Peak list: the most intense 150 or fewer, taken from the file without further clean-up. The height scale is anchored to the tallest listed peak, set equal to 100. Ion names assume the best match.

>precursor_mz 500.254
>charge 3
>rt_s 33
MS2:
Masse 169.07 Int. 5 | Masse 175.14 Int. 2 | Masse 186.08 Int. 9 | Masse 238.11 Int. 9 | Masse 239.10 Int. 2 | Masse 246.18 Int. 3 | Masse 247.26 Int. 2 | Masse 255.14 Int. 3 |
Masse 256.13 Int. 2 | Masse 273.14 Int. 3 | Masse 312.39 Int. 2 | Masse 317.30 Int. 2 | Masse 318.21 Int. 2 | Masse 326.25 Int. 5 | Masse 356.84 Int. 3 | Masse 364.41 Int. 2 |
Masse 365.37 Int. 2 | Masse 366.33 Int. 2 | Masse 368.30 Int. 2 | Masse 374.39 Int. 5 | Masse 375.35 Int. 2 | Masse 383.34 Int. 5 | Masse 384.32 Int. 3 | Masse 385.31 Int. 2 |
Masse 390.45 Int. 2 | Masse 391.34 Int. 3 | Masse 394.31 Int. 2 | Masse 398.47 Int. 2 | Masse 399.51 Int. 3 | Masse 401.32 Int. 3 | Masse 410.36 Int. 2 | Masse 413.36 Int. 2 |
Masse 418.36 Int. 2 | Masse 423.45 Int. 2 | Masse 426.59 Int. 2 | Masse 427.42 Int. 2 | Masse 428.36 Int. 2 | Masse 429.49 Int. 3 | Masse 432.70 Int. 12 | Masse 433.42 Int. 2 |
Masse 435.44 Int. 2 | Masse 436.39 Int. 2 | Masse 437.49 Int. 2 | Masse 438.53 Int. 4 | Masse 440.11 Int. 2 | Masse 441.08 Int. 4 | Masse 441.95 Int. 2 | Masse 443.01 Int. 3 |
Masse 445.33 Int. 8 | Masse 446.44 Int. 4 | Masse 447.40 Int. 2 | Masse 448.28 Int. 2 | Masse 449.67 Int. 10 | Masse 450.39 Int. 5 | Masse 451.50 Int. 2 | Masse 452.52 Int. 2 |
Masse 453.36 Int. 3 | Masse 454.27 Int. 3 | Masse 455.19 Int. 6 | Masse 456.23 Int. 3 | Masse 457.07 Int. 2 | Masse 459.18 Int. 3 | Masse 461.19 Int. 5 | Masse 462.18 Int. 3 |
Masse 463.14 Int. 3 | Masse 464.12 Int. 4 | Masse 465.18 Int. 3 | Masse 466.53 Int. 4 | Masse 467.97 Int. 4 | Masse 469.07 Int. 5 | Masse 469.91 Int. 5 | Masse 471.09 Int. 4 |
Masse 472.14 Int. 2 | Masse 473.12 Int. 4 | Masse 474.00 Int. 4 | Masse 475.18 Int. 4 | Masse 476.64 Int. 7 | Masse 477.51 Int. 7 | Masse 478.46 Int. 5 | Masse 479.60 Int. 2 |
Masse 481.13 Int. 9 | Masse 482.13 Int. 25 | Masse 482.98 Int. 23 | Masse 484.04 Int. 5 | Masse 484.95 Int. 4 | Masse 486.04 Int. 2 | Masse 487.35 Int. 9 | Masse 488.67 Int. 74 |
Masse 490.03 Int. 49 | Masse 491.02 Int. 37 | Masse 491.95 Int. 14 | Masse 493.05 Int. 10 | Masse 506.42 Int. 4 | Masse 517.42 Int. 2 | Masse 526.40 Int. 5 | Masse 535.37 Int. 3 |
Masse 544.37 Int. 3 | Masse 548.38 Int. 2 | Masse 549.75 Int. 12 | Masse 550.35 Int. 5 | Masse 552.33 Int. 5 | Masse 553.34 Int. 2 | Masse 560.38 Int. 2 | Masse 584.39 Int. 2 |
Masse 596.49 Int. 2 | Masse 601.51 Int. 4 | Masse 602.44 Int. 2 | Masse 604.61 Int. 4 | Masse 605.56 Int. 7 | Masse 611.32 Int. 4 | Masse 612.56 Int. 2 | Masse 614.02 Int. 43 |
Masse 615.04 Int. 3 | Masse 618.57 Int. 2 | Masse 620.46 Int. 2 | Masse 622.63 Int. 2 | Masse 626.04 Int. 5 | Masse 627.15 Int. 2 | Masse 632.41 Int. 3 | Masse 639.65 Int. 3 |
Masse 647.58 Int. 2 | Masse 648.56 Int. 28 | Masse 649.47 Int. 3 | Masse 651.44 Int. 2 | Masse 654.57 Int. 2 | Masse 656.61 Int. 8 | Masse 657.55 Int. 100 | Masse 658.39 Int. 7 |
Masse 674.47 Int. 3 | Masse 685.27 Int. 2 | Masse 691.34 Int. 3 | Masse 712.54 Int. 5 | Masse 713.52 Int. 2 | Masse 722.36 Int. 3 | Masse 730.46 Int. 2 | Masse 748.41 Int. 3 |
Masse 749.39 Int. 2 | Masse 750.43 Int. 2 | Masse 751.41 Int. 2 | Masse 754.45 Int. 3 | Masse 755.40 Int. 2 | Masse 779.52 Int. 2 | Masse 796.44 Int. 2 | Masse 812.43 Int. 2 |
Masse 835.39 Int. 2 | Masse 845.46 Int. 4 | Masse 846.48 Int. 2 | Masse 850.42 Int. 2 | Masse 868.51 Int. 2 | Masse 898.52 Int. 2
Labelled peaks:
175.14,y1
246.18,y2
482.13,y4
611.32,y5
898.52,y8
449.67,y8++
614.02,y11++
657.55,y12++
186.08,b2
273.14,b3
648.56,y12-H2O++
549.75,y10++ or b11-H2O++
Best candidate: GQSQSISVTEVHAR 99%
Modified residues: none
Elemental formula: C61H103N21O23
Residues the ladder does not order: G1-Q2, Q4-I6, S7-T9, V11-H12

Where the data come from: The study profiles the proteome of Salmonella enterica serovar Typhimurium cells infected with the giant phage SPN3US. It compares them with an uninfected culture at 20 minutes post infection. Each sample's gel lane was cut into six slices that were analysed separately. Enzymatic digestion was performed using trypsin. Recorded on LTQ Orbitrap Velos. MS2 resolution: low (0.5 m/z tolerance).